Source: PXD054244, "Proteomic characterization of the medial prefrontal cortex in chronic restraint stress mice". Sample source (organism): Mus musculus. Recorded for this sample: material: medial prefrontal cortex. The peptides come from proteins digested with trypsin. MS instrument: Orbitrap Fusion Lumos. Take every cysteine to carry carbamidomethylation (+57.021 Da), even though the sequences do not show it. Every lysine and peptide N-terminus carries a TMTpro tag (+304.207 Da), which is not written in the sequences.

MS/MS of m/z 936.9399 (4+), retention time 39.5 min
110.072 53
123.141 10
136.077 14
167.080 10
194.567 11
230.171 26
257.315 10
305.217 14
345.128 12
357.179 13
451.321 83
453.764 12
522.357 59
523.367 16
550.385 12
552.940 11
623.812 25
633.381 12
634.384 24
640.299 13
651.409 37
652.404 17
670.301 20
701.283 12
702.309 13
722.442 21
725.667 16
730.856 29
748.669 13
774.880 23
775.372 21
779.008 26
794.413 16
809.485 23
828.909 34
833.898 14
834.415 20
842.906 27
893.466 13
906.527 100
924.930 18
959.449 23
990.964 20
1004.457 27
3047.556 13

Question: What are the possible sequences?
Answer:
- SLECVSHEVDSHYCPSCLENMPSAEAK, very strong, 99%

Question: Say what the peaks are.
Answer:
- 906.527: y6
- 451.321: y1
- 522.357: y2
- 110.072: Imm-H
- 651.409: y3
- 730.856: b10^2
- 842.906: b12^2
- 1004.457: b14^2
- 623.812: b8^2
- 634.384: b3
- 809.485: y5
- 722.442: y4
- 794.413: b4
- 305.217: tag ion
- 136.077: Imm-Y
- 833.898: b12-H2O^2
- 357.179: int. LEN
- 893.466: b5
- 702.309: b15^3
- 345.128: int. CPS
- 453.764: y6^2
- 633.381: y3-H2O

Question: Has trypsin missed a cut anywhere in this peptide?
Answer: It has none.

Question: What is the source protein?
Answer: Dynactin subunit 4 (Dctn4, Q8CBY8), residues 38 to 64.

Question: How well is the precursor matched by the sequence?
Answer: Using the theoretical m/z of 936.9369, one obtains an error of +3.2 ppm.